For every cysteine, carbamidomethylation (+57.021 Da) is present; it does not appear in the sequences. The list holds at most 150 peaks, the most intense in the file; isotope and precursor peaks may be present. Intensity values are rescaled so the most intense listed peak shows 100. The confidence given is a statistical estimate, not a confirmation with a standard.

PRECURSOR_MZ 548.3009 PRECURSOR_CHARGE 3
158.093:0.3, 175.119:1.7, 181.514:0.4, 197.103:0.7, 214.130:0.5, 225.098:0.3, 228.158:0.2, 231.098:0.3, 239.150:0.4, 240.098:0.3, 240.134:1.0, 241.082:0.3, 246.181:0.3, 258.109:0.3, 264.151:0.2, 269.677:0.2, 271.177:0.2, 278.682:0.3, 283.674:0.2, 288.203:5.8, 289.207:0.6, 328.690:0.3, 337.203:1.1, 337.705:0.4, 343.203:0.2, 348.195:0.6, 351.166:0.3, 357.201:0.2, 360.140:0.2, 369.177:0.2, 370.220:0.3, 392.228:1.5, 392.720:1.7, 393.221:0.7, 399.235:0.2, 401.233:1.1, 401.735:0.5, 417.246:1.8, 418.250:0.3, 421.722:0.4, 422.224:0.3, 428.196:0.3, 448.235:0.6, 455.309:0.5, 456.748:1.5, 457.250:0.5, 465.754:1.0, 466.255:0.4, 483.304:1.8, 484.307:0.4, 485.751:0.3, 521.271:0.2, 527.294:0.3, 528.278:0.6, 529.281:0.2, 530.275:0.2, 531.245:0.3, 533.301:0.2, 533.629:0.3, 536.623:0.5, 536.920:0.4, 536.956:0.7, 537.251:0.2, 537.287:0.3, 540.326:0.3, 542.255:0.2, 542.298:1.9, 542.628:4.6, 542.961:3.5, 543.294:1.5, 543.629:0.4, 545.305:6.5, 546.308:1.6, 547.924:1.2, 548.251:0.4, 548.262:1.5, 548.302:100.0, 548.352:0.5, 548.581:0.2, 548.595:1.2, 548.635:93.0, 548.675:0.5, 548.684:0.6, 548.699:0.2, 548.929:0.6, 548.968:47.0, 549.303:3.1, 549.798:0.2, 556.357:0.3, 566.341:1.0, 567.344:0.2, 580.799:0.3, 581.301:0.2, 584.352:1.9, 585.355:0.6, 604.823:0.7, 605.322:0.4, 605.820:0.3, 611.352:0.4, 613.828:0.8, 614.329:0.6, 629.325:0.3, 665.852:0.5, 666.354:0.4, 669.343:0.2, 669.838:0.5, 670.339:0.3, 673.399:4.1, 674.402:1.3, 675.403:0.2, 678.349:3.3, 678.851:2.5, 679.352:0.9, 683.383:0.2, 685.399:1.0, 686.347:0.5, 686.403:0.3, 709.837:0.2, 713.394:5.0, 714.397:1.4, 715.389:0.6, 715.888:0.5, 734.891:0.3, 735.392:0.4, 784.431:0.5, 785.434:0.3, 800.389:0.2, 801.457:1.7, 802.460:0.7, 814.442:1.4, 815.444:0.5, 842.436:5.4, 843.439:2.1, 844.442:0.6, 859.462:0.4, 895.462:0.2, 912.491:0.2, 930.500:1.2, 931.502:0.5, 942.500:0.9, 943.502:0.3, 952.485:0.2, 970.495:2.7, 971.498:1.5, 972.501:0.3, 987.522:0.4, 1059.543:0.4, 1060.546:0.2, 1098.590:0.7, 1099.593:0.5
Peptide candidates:
  GRVGLTEEQKQEIR (0.99)
Modified residues: none
Formula: C68H119N23O24
Precursor error: +0.6 ppm
Cleavages seen: 12 of 13
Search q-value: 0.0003
Taxon: Chlamydomonas reinhardtii
Precursor neutral mass: 1641.881 Da
Stretches of unproven order: G1-R2
Ions assigned: 175.119 y1 +R; 288.203 y2 +I; 417.246 y3 +E; 545.305 y4 +Q; 673.399 y5 +K; 337.203 y5 2+; 801.457 y6 +Q; 401.233 y6 2+; 930.500 y7 +E; 465.754 y7 2+; 1059.543 y8 +E; 530.275 y8 2+; 580.799 y9 2+ +T; 665.852 y11 2+ +GL; 715.389 y12 2+ +V; 214.130 b2 +GR; 370.220 b4 +VG; 483.304 b5 +L; 584.352 b6 +T; 713.394 b7 +E; 357.201 b7 2+; 842.436 b8 +E; 421.722 b8 2+; 970.495 b9 +Q; 485.751 b9 2+; 1098.590 b10 +K; 613.828 b11 2+ +Q; 678.349 b12 2+ +E; 734.891 b13 2+ +I; 158.093 y1-NH3; 271.177 y2-NH3; 399.235 y3-H2O; 527.294 y4-H2O; 528.278 y4-NH3; 264.151 y4-H2O 2+; 328.690 y5-NH3 2+; 784.431 y6-NH3; 392.228 y6-H2O 2+; 392.720 y6-NH3 2+; 912.491 y7-H2O; 456.748 y7-H2O 2+; 521.271 y8-H2O 2+; 197.103 b2-NH3; 566.341 b6-H2O; 283.674 b6-H2O 2+; 348.195 b7-H2O 2+; 952.485 b9-H2O; 604.823 b11-H2O 2+; 669.343 b12-H2O 2+; 669.838 b12-NH3 2+; 455.309 a5; 556.357 a6; 685.399 a7; 814.442 a8; 942.500 a9; 542.298 precursor-H2O 3+; 542.628 precursor-NH3 3+; 548.302 precursor 3+; 231.098 TE internal; 240.098 EQ-H2O internal; 258.109 EQ internal; 360.140 TEE internal; 289.207 y2 iso1; 337.705 y5 2+ iso1; 393.221 y6-NH3 2+ iso1; 401.735 y6 2+ iso1; 418.250 y3 iso1; 422.224 b8 2+ iso1; 457.250 y7-H2O 2+ iso1; 466.255 y7 2+ iso1; 484.307 b5 iso1; 529.281 y4-NH3 iso1; 542.961 precursor-NH3 3+ iso1; 543.294 precursor-NH3 3+ iso2; 543.629 precursor-NH3 3+ iso3; 546.308 y4 iso1; 567.344 b6-H2O iso1; 581.301 y9 2+ iso1; 585.355 b6 iso1; 605.322 b11-H2O 2+ iso1; 605.820 b11-H2O 2+ iso2; 614.329 b11 2+ iso1; 666.354 y11 2+ iso1; 670.339 b12-NH3 2+ iso1; 674.402 y5 iso1; 675.403 y5 iso2; 678.851 b12 2+ iso1; 679.352 b12 2+ iso2; 686.403 a7 iso1; 714.397 b7 iso1; 715.888 y12 2+ iso1; 735.392 b13 2+ iso1; 785.434 y6-NH3 iso1; 802.460 y6 iso1; 815.444 a8 iso1; 843.439 b8 iso1; 844.442 b8 iso2; 931.502 y7 iso1; 943.502 a9 iso1; 971.498 b9 iso1; 972.501 b9 iso2; 1060.546 y8 iso1; 1099.593 b10 iso1

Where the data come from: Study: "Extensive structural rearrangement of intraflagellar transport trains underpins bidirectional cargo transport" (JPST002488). Sample species: Chlamydomonas reinhardtii. Enzymatic digestion was performed using trypsin. Instrument | Orbitrap Eclipse.